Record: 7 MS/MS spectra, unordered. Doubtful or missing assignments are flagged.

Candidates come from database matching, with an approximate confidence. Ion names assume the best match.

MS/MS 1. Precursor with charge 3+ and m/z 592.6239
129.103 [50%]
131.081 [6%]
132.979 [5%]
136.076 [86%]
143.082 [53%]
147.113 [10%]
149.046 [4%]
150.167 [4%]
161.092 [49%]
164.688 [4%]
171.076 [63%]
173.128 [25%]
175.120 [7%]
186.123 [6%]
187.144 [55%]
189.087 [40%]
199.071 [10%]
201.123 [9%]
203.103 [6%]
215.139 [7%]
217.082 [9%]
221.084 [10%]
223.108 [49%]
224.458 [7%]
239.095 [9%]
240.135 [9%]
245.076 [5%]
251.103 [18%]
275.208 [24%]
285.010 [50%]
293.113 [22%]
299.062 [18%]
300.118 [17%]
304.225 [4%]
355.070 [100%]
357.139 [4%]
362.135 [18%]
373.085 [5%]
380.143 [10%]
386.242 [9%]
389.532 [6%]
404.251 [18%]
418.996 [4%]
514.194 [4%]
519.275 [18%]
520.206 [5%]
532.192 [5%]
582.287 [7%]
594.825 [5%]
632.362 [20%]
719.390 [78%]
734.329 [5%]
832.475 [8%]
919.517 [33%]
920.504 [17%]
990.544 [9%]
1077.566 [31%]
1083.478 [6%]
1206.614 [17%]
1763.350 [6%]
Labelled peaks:
- imm Y, 136.076
- y6, 719.390
- b2-H2O, 171.076
- y1-H2O, 129.103
- SY-CO internal, 223.108
- a2, 161.092
- b2, 189.087
- y8, 919.517
- y10, 1077.566
- SI-CO internal, 173.128
- y2, 275.208
- YE internal, 293.113
- y5, 632.362
- ESY-H2O internal, 362.135
- y4, 519.275
- SY internal, 251.103
- y3, 404.251
- y11, 1206.614
- b3-H2O, 300.118
- ES-H2O internal, 199.071
- y1, 147.113
- ESY internal, 380.143
- SI internal, 201.123
- ES internal, 217.082
- y9, 990.544
- y3-H2O, 386.242
- y7, 832.475
- DE internal, 245.076
Suggested sequence: STESYESASISLDEKK picked at isotope +2 [90%]
Calculated monoisotopic mass: 1772.8316 Da
Intensity explained: 63%

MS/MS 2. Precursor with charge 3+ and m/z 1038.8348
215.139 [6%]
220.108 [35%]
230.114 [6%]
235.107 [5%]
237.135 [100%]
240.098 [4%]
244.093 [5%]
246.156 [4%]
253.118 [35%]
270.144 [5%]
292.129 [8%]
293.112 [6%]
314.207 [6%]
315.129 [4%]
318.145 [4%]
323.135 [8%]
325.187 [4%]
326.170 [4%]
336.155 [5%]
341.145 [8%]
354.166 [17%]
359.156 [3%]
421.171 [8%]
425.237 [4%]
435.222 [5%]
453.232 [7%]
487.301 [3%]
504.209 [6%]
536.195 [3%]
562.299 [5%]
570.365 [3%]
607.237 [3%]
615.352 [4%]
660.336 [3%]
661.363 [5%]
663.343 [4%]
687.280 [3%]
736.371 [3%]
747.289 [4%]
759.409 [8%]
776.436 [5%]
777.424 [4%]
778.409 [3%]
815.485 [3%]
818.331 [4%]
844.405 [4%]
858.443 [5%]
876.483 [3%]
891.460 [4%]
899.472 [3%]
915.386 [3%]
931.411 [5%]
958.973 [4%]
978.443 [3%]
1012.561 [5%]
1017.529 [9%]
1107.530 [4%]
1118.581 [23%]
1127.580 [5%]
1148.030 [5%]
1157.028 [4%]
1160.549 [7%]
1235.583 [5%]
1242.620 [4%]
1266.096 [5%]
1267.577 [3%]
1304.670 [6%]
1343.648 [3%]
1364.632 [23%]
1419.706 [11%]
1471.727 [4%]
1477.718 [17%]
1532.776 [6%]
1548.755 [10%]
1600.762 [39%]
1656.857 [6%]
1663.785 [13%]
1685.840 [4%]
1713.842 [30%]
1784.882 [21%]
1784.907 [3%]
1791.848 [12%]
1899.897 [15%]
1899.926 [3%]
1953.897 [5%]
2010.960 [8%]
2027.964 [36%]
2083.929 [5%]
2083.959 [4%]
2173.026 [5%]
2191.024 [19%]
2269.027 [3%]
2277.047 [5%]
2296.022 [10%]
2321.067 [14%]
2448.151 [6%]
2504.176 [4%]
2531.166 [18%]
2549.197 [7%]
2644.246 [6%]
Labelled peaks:
- b2, 237.135
- b14, 1600.762
- b18, 2027.964
- y2, 253.118
- b15, 1713.842
- b16, 1784.882
- b19, 2191.024
- b22-H2O, 2531.166
- y3, 354.166
- b17, 1899.897
- TQE-H2O internal, 341.145
- QYE internal, 421.171
- b18-NH3, 2010.960
- QY internal, 292.129
- b22, 2549.197
- y4, 453.232
- b20²⁺, 1160.549
- b21, 2448.151
- YE internal, 293.112
- TQ internal, 230.114
- b23-H2O, 2644.246
- TLV internal, 314.207
- TL internal, 215.139
- DQ internal, 244.093
- b6, 661.363
- b10, 1127.580
- b22-H2O²⁺, 1266.096
- b19-H2O, 2173.026
- y3-H2O, 336.155
- b5, 562.299
- b9, 1012.561
- y2-H2O, 235.107
- y4-H2O, 435.222
- ADQ internal, 315.129
- b11, 1242.620
- PID internal, 326.170
- y7-H2O, 777.424
- PIDVTH internal, 663.343
- b13, 1471.727
- PIDV internal, 425.237
- a15, 1685.840
- b8, 899.472
- DQYE internal, 536.195
- y7-NH3, 778.409
- b13²⁺, 736.371
- TQE internal, 359.156
- b12, 1343.648
Suggested sequence: VHPIDVTHLDDTQELADQYEQTLVTSF [99%]
Calculated monoisotopic mass: 3113.4829 Da
Intensity explained: 59%
Specificity: one end was not made by the enzyme

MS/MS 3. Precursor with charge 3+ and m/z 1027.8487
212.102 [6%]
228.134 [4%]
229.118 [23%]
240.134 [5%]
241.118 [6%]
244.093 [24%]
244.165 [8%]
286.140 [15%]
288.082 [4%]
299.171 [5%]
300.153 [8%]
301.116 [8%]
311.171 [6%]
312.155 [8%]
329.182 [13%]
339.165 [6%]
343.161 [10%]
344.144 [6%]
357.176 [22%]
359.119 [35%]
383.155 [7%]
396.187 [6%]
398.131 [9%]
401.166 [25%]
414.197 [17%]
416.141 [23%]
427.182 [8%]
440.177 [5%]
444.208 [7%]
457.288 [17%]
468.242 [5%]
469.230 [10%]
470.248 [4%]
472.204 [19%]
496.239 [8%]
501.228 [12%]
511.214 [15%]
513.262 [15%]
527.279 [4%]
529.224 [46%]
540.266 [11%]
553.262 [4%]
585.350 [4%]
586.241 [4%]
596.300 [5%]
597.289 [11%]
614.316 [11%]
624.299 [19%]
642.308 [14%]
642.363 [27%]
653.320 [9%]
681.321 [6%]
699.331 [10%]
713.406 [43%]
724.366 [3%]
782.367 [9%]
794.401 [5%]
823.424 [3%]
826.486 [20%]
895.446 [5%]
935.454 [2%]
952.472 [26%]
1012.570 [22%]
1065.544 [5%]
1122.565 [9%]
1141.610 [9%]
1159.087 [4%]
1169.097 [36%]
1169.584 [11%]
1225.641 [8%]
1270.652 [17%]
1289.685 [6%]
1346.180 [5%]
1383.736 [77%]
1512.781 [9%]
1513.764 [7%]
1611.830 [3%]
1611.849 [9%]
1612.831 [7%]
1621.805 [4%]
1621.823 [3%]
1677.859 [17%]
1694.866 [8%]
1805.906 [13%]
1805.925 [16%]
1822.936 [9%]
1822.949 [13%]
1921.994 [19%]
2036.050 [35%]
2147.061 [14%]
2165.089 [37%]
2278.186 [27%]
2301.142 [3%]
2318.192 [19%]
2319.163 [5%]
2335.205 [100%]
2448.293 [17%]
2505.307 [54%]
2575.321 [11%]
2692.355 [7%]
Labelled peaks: no assignments
Suggested sequence: no peptide assigned

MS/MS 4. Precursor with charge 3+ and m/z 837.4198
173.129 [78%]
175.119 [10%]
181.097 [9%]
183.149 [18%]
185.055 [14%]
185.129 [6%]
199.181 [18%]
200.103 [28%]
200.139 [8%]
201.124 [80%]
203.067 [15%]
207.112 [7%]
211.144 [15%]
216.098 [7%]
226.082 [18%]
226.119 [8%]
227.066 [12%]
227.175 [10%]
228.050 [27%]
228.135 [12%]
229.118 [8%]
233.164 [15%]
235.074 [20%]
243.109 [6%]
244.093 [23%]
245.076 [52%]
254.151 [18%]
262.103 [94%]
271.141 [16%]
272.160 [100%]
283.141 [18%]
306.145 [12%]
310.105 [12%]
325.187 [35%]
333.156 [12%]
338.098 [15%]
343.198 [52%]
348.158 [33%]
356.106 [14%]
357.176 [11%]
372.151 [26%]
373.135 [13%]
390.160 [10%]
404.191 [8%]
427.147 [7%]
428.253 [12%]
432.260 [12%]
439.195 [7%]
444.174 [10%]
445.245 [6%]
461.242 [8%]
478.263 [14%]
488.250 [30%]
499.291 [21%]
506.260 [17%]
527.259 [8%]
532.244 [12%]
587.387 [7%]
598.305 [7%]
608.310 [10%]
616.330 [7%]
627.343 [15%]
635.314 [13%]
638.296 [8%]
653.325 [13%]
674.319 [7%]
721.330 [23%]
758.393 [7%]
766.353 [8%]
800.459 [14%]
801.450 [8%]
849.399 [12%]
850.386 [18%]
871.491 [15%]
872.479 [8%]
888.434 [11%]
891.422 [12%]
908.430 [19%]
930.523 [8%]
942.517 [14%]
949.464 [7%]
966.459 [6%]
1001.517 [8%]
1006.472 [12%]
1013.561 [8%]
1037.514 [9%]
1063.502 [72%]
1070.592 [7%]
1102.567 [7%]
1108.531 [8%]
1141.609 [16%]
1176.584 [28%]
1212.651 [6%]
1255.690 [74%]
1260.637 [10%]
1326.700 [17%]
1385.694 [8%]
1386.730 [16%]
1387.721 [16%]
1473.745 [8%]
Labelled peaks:
- b3, 272.160
- y2, 262.103
- b2, 201.124
- a2, 173.129
- y2-NH3, 245.076
- b4, 343.198
- b4-H2O, 325.187
- b5-H2O, 488.250
- AGA internal, 200.103
- y3-H2O, 372.151
- y2-H2O, 244.093
- b3-H2O, 254.151
- b5, 506.260
- AAQ internal, 271.141
- a5, 478.263
- b6, 653.325
- b6-H2O, 635.314
- y3-NH3, 373.135
- FGQ internal, 333.156
- AAY internal, 306.145
- b9-H2O, 891.422
- y5, 532.244
- y8, 888.434
- y3, 390.160
- y4-NH3, 444.174
- y12, 1260.637
- b11, 1037.514
- FGQA internal, 404.191
- y14-NH3, 1385.694
- y9, 1001.517
- y15, 1473.745
- b12, 1108.531
- AYFG internal, 439.195
- y10, 1102.567
- b10, 966.459
Suggested sequence: SLAAYFGQAGAAAAGTTIKDIAAQN[Deamidated]Q [50%]; alternatively SLAAYFGQAGAAAAGTTIKDIAAQNQ[Deamidated] [50%]
Localization is not certain.

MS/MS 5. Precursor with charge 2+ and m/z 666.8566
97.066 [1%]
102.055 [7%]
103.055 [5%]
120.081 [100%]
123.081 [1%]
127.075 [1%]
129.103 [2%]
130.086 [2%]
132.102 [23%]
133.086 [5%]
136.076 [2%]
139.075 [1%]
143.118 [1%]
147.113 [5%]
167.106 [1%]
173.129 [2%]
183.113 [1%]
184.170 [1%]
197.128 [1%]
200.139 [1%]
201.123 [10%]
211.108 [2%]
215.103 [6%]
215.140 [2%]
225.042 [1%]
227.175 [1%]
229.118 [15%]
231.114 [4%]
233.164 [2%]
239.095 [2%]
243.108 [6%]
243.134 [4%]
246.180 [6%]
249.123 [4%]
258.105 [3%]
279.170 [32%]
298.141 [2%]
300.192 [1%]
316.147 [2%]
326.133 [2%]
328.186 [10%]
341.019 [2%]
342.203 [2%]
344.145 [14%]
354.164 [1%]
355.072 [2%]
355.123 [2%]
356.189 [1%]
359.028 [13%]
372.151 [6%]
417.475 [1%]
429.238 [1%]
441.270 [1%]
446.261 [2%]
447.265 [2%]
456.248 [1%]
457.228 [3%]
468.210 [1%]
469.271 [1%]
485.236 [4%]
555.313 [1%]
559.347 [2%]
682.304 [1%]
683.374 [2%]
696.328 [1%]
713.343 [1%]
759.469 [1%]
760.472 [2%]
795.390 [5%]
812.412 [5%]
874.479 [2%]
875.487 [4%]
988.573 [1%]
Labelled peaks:
- imm F, 120.081
- y2, 279.170
- y1, 132.102
- DL internal, 229.118
- DL-CO internal, 201.123
- b3, 328.186
- imm E, 102.055
- NQ internal, 243.108
- b2, 215.103
- NQE internal, 372.151
- b7-NH3, 795.390
- b7, 812.412
- EI internal, 243.134
- LNQE internal, 485.236
- DLL internal, 342.203
- EI-CO internal, 215.140
- b6, 683.374
- LL internal, 227.175
- a3, 300.192
- DLLN internal, 456.248
- b5, 555.313
- b4, 441.270
Suggested sequence: VDLLNQEIEFL [99%]
Calculated monoisotopic mass: 1331.6973 Da
Intensity explained: 66%
Specificity: one end was not made by the enzyme

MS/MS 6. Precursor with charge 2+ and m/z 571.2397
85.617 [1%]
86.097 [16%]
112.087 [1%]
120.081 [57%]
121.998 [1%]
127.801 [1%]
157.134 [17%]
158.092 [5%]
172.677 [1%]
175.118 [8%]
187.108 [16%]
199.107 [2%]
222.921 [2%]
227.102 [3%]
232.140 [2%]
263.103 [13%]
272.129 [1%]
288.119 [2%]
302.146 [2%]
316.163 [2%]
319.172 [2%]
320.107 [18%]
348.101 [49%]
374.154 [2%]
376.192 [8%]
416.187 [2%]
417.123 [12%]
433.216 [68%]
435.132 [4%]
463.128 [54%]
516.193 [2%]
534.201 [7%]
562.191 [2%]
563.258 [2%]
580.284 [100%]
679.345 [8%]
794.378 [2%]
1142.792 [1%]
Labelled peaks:
- y6, 580.284
- y5, 433.216
- imm F, 120.081
- b4, 463.128
- b3, 348.101
- a3, 320.107
- FD internal, 263.103
- y7, 679.345
- y4, 376.192
- y1, 175.118
- a5, 534.201
- y1-NH3, 158.092
- a4, 435.132
- y8, 794.378
- y6-NH3, 563.258
- y5-NH3, 416.187
- b5, 562.191
- y2, 232.140
- y3-NH3, 302.146
- y3, 319.172
- imm R-NH3, 112.087
Suggested sequence: C[Pyro-carbamidomethyl]GFDVFGGSGR [70%]

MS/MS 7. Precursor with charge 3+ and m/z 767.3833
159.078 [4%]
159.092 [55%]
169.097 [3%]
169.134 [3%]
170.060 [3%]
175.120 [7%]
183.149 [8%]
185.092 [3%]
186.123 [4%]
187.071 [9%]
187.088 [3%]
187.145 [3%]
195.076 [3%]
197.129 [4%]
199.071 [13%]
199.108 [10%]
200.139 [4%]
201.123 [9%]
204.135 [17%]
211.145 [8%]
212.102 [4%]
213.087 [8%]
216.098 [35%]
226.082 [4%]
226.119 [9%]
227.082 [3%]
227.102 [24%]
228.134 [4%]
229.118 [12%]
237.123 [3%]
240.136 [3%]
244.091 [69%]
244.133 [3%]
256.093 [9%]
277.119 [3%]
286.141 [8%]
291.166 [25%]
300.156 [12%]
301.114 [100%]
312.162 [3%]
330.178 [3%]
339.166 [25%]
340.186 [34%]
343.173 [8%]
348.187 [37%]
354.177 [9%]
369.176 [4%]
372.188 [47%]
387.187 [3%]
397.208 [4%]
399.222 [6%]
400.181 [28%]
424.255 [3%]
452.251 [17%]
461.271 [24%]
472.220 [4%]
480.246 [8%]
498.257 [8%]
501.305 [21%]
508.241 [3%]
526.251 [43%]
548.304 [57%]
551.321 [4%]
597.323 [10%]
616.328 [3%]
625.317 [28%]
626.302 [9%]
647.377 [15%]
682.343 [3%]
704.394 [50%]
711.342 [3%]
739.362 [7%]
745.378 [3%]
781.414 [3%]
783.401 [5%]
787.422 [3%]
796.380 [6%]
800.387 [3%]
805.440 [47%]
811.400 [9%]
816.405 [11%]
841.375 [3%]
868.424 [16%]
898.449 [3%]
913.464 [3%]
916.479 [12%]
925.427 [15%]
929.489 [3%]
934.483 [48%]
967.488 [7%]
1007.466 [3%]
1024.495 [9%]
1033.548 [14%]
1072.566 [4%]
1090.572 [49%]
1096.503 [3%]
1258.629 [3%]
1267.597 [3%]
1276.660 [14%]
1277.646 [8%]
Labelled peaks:
- b3, 301.114
- b2, 244.091
- y6, 548.304
- imm W, 159.092
- y8, 704.394
- y12, 1090.572
- y10, 934.483
- a4, 372.188
- y9, 805.440
- PELGE internal, 526.251
- y4, 348.187
- a2, 216.098
- PEL internal, 340.186
- b4, 400.181
- PELGEV internal, 625.317
- y3, 291.166
- PE internal, 227.102
- y5, 461.271
- y2, 204.135
- b9, 925.427
- y7, 647.377
- y13, 1276.660
- y11, 1033.548
- EV internal, 229.118
- y10-H2O, 916.479
- ELG internal, 300.156
- PE-CO internal, 199.108
- EG internal, 187.071
- SL internal, 201.123
- b10, 1024.495
- EGV internal, 286.141
- b7, 739.362
- LGEV internal, 399.222
- b8, 796.380
- GEVW internal, 472.220
- y12-H2O, 1072.566
- b2-H2O, 226.082
- PELG internal, 397.208
- TG internal, 159.078
- VP internal, 197.129
- y2-H2O, 186.123
- y4-H2O, 330.178
- b12, 1267.597
- GVET internal, 387.187
- y13-H2O, 1258.629
- y9-H2O, 787.422
- VP-CO internal, 169.134
Suggested sequence: [Carbamidomethyl]-GEGVPELGEVWGVETGVSLGSGK [70%]

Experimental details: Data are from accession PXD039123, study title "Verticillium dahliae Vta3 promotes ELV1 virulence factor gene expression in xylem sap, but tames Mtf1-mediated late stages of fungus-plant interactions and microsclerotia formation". The sample was prepared from Verticillium dahliae JR2. Protein digestion was performed with trypsin. Data acquired on Q Exactive HF. Fragments with a clear isotope pattern were recalculated as singly charged ions.